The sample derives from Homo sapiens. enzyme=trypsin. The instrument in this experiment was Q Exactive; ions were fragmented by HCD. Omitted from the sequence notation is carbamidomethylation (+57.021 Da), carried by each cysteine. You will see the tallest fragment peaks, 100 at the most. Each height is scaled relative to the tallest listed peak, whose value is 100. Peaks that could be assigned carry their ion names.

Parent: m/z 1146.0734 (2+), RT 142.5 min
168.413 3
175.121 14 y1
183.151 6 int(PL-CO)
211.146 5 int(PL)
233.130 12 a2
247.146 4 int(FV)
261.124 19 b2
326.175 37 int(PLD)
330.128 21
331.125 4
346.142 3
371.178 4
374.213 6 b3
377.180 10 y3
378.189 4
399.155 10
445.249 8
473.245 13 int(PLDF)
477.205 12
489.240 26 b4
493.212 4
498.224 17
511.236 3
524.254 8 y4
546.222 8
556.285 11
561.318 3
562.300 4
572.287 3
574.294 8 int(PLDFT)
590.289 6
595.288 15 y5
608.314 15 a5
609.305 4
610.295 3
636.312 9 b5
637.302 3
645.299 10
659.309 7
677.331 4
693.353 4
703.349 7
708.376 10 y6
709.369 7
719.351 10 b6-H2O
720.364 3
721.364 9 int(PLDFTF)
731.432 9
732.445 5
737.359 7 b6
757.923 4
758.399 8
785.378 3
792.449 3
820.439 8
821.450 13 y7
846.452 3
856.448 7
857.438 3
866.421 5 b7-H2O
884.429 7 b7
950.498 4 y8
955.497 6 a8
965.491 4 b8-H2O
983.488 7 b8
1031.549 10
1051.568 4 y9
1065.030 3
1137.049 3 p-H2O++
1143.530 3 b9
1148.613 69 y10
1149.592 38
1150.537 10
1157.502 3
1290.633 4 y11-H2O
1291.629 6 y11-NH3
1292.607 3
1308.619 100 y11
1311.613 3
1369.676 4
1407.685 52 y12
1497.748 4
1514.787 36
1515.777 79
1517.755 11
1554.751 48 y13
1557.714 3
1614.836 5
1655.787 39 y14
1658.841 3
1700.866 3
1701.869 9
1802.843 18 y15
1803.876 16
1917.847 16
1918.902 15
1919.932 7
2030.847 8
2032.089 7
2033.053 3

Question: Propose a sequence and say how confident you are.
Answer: YPLDFTFVCPTEIIAFSDR
Match probability: 0.99

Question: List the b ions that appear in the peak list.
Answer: b2, b3, b4, b5, b6, b7, b8 and b9.

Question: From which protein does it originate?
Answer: Peroxiredoxin-1 (PRDX1, Q06830), residues 44 to 62.

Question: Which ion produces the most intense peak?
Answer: That peak, m/z 1308.619, is y11: the last 11 residues (CPTEIIAFSDR), charge 1+.

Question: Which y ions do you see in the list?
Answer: y1, y3, y4, y5, y6, y7, y8, y9, y10, y11, y12, y13, y14 and y15.